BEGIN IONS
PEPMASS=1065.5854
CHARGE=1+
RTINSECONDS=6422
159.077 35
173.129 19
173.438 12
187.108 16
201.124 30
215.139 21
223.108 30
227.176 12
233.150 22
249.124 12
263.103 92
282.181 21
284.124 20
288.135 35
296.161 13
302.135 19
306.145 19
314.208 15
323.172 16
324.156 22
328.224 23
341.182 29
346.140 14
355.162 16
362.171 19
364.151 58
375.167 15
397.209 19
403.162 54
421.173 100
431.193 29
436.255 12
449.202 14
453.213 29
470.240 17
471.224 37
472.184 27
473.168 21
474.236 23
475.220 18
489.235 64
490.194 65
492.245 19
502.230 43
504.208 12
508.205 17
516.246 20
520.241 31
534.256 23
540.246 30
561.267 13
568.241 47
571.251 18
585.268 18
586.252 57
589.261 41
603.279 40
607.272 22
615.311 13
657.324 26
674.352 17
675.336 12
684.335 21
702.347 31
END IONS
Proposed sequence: GTFDVSILTI
Reliability: 55%
Other candidates: GTFDVSLLTI 40%
These differ only by I and L, which have the same mass.
Annotation, taking the likeliest candidate: y2 +TI = 233.15, b2 +GT = 159.08, b3 +F = 306.15, b4 +D = 421.17, b5 +V = 520.24, b6 +S = 607.27, y2-H2O = 215.14, y3-H2O = 328.22, b5-H2O = 502.23, b6-H2O = 589.26, b7-H2O = 702.35, a5 = 492.25

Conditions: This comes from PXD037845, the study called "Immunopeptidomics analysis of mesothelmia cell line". The origin of the sample is Homo sapiens. Digestion: none; peptides measured without protease treatment. The measurements were made on Orbitrap Fusion.